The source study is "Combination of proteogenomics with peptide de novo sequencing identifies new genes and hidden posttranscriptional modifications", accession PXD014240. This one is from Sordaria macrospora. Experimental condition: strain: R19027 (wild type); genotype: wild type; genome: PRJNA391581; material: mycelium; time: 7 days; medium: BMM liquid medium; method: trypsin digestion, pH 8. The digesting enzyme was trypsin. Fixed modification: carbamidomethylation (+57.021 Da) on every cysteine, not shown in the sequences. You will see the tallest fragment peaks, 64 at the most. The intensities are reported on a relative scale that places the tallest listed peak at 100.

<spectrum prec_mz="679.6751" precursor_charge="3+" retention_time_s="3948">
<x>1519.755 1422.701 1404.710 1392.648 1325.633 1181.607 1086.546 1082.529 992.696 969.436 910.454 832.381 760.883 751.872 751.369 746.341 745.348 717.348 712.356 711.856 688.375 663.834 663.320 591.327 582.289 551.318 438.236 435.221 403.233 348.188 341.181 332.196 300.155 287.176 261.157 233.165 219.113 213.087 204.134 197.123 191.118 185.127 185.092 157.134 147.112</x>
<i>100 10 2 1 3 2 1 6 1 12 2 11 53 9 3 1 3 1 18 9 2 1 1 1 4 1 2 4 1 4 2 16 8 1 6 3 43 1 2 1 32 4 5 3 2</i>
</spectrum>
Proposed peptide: AFLADPPGSVLHSYFSSGGK
Chance of being right: 99%
Also possible: none found
PTMs: none
Calculated monoisotopic mass: 2036.0003 Da
Error: +1.5 ppm
Intensity explained: 83%
Bonds covered: 17 of 19
Observed mass: 2036.003 Da
Explained peaks:
* 147.112 = y1+
* 204.134 = y2+
* 261.157 = y3+
* 348.188 = y4+
* 435.221 = y5+
* 582.289 = y6+
* 745.348 = y7+
* 832.381 = y8+
* 969.436 = y9+
* 1082.529 = y10+
* 1181.607 = y11+
* 1325.633 = y13+
* 663.320 = y13++
* 1422.701 = y14+
* 711.856 = y14++
* 1519.755 = y15+
* 219.113 = b2+
* 332.196 = b3+
* 403.233 = b4+
* 712.356 = b7+
* 1404.710 = y14-H2O+
* 751.872 = y15-NH3++
* 751.369 = b8-H2O+
* 191.118 = a2+
* 157.134 = internal LA-CO
* 185.092 = internal DP-CO
* 185.127 = internal LA
* 213.087 = internal DP
* 300.155 = internal LAD
* 341.181 = internal PGSV
* 438.236 = internal PPGSV
* 551.318 = internal PPGSVL
* 591.327 = internal PGSVLH